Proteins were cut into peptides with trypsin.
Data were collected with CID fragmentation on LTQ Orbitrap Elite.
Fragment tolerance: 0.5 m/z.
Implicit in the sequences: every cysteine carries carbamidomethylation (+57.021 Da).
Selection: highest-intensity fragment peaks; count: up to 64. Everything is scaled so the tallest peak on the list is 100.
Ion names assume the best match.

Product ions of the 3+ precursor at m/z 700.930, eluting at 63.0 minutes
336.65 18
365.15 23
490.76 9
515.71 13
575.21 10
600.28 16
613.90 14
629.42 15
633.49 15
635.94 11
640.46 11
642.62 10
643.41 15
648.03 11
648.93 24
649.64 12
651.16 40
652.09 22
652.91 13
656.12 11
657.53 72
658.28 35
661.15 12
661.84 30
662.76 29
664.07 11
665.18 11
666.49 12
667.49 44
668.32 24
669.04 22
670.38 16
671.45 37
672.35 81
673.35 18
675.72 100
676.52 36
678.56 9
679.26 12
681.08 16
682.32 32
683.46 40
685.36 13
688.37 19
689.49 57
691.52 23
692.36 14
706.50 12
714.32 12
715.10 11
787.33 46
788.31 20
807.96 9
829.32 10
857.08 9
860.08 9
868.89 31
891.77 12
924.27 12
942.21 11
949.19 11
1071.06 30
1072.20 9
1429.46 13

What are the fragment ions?
365.15 y3 | 575.21 y5 | 672.35 y6 | 336.65 y6++ | 787.33 y7 | 515.71 y9++ | 942.21 b7 | 1071.06 b8 | 657.53 b10++ | 1429.46 b11 | 868.89 b14++ | 807.96 y14-H2O++ | 600.28 b5-H3PO4 | 681.08 b5-NH3 | 924.27 b7-H2O | 666.49 b11-H3PO4++ | 673.35 y6 iso1 | 788.31 y7 iso1 | 1072.20 b8 iso1

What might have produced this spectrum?
WDS(ph)DNDEENEDPPISMK, probability 0.99

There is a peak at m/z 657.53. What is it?
At m/z 657.53: b10++, corresponding to the first 10 residues (WDSDNDEENE), charge 2+.

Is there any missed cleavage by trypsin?
Missed sites: 0.